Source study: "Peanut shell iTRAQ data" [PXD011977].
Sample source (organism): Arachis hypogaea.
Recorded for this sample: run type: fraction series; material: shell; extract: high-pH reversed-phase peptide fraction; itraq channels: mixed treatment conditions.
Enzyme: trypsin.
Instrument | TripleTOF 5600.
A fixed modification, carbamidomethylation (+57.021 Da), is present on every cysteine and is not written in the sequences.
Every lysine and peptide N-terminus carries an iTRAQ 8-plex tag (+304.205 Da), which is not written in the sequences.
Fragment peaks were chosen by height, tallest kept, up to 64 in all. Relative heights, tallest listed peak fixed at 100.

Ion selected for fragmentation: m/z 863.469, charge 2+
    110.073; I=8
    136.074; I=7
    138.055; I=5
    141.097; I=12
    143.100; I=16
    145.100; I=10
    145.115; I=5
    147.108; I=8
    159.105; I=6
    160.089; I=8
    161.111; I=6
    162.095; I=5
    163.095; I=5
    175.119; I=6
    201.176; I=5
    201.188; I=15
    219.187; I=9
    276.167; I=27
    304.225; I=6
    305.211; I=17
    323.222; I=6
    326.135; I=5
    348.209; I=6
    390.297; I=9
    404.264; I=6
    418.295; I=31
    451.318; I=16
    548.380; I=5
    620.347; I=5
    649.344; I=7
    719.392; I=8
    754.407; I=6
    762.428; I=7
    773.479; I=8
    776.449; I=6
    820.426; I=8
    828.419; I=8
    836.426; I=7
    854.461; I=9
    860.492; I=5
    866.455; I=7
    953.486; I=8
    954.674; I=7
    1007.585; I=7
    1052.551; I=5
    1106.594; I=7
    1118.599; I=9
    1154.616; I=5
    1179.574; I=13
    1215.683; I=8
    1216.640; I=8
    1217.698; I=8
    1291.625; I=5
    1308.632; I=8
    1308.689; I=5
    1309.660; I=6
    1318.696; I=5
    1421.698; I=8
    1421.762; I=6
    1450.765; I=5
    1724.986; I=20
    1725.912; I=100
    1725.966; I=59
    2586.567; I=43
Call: IQQVSFAVGTDTR
Conf.: 0.99
Modified residues: only the fixed ones; Intensity explained: 21%; Backbone bonds with an ion: 6 of 12; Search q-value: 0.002; Protein: UDP-glucose 6-dehydrogenase (Ahy_A04g017558, A0A445DBF2); Location: 254-266; Neutral mass: 1724.923 Da; Peptide ends: one end was not made by the enzyme
Assigned peaks:
m/z 175.119: y1
m/z 276.167: y2
m/z 305.211: whole tag
m/z 390.297: a1
m/z 418.295: b1
m/z 773.479: b4
m/z 854.461: precursor-H2O 2+
m/z 953.486: y9
m/z 1007.585: b6
m/z 1052.551: y10
m/z 1217.698: b9-NH3
m/z 1291.625: y12-NH3
m/z 1308.632: y12
m/z 1450.765: b11